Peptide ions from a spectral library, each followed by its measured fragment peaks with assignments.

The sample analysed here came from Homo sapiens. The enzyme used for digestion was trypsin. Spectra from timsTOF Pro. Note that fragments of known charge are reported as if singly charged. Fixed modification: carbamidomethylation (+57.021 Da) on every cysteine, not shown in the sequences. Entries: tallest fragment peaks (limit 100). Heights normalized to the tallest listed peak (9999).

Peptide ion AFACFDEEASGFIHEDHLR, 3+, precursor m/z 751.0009
peak 294.181 452
peak 308.103 566
peak 312.205 712
peak 321.127 289
peak 329.218 284
peak 367.237 369
peak 374.123 300 = int(DEE)
peak 377.151 322
peak 386.205 470
peak 407.189 303
peak 412.722 465
peak 414.280 357
peak 422.184 450
peak 422.213 402
peak 425.266 881 = y3
peak 458.262 695
peak 475.275 338
peak 475.292 304
peak 487.176 735
peak 499.235 336
peak 511.181 311
peak 517.260 654
peak 526.170 475
peak 532.684 396
peak 540.284 837 = y4
peak 552.588 368
peak 555.208 715
peak 564.291 394
peak 581.278 404
peak 605.804 493 = y10²⁺
peak 606.296 462
peak 618.130 379
peak 619.315 1936
peak 623.211 602
peak 624.971 673
peak 630.346 869
peak 669.327 810 = y5
peak 671.319 663
peak 683.776 431
peak 688.667 1372
peak 691.078 550
peak 701.381 1887
peak 731.841 793
peak 745.712 556
peak 752.705 2622
peak 766.388 1164
peak 770.356 1592 = y13²⁺
peak 770.873 408
peak 806.389 1478 = y6
peak 822.476 303
peak 824.449 388
peak 824.919 520
peak 825.392 506
peak 835.882 642
peak 860.084 334
peak 883.413 326
peak 884.433 282
peak 888.420 303
peak 901.502 1017
peak 929.450 654
peak 936.751 644
peak 937.445 460
peak 940.229 459
peak 956.440 328
peak 982.726 560
peak 985.515 705
peak 989.518 585
peak 1009.489 439
peak 1016.948 4050 = y17²⁺
peak 1018.464 868
peak 1023.133 495
peak 1027.472 478
peak 1044.487 1428
peak 1064.008 290
peak 1066.520 765
peak 1123.565 962 = y9
peak 1128.622 577
peak 1145.563 1318
peak 1173.516 1038
peak 1174.535 467
peak 1228.496 317
peak 1242.610 700
peak 1281.633 2151 = y11
peak 1285.601 372
peak 1286.610 731
peak 1363.625 749
peak 1392.651 481 = y12-H2O
peak 1410.682 1086 = y12
peak 1483.759 733
peak 1501.738 9999
peak 1568.730 470
peak 1654.750 3552 = y14
peak 1770.840 692
peak 1801.817 5112 = y15
peak 1870.865 1999
peak 1895.006 516
peak 1961.858 2184 = y16
peak 1962.831 1138
peak 2081.028 4692
peak 2081.045 1129
Match probability: 99%